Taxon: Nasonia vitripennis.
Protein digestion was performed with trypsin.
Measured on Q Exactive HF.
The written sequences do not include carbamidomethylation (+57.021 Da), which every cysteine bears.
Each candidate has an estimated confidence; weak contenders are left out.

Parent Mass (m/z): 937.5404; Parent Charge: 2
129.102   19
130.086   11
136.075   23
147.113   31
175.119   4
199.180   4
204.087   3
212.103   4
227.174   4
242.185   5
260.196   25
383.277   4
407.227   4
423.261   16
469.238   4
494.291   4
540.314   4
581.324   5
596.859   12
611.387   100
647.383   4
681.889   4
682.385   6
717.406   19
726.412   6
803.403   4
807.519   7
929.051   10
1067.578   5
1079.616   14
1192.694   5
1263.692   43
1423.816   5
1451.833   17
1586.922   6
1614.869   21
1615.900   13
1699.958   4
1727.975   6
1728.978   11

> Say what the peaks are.
- y1, 147.113
- y2, 260.196
- y3, 423.261
- y4, 494.291
- y5, 581.324
- y6, 682.385
- y10, 1067.578
- y12, 1263.692
- b2, 227.174
- b3, 383.277
- b5, 611.387
- b7, 807.519
- b10, 1079.616
- b10 2+, 540.314
- b11, 1192.694
- b11 2+, 596.859
- b12 2+, 647.383
- b14, 1451.833
- b14 2+, 726.412
- b15, 1614.869
- b16, 1727.975
- y1-H2O, 129.102
- y1-NH3, 130.086
- y2-H2O, 242.185
- b13-H2O 2+, 681.889
- b14-H2O 2+, 717.406
- a2, 199.180
- a14, 1423.816
- int(PVTGN), 469.238
- imm Y, 136.075
- b16 13C, 1728.978

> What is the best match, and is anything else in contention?
ILRLDPVTGNITSAYLK, 0.99